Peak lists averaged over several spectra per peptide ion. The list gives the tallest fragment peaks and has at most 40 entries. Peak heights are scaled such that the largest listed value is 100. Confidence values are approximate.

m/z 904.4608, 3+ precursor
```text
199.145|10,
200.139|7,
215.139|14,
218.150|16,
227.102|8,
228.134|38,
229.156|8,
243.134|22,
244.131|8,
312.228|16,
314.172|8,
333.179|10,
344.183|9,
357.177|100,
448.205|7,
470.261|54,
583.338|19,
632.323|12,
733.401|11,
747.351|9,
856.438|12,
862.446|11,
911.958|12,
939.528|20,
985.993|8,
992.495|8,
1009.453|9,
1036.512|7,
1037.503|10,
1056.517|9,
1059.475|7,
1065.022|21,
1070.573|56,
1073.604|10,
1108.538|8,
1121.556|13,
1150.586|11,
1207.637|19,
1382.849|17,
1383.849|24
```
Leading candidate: ALDTSHGVGAQLPLTAAVMEMMQALR
Assignment confidence: possible
What each peak is: 1009.453 (y8), 1108.538 (y9), 1037.503 (b11), 1150.586 (b12), 470.261 (y4-NH3)

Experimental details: Origin (species): Escherichia coli. Fragment ions were generated by HCD.